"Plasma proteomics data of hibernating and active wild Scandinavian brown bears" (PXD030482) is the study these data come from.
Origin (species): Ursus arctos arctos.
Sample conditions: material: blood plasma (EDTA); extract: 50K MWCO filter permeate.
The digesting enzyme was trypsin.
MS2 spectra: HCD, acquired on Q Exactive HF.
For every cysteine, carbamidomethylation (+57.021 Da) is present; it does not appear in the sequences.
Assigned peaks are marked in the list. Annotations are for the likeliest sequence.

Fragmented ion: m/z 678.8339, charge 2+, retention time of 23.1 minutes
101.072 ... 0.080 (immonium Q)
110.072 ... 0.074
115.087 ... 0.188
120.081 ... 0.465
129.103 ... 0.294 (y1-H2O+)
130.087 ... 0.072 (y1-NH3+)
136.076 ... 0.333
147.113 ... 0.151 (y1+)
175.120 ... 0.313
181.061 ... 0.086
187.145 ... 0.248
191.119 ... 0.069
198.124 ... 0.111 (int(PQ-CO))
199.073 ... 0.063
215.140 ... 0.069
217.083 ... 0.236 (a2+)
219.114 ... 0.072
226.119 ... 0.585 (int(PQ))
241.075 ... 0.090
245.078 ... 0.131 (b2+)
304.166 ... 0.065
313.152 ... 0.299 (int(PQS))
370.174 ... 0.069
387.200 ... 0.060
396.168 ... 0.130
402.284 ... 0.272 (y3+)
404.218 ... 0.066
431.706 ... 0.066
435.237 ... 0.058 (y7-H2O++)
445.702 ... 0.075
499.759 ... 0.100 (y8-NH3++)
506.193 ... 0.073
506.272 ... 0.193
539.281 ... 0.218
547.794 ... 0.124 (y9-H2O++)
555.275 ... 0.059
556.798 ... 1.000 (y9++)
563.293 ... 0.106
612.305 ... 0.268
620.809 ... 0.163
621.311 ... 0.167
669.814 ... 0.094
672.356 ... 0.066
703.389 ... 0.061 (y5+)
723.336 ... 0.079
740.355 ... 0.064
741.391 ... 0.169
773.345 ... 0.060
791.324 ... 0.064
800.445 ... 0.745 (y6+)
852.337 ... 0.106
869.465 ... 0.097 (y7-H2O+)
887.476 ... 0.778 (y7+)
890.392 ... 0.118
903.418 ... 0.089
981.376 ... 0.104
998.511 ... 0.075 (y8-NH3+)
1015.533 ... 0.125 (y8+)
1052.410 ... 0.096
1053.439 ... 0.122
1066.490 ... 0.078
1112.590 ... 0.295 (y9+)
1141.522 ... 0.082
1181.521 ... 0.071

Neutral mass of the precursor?
The expression (m/z − 1.00728) × 2 evaluates to 1355.653 Da.

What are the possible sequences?
1. DEPQSPWDRVK (99%)

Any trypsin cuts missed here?
Yes: after R9 (1 in all).

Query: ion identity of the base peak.
The annotation at m/z 556.798 is y9++, which stands for the last 9 residues (PQSPWDRVK), charge 2+.

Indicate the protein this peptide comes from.
Apolipoprotein A-I (APOA1, A0A452S0P0, Ursus americanus), residues 25 to 35 (not unique: other genes encoding it, 1).

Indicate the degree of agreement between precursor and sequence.
m/z calculated: 678.8308. Resulting error: +4.6 ppm.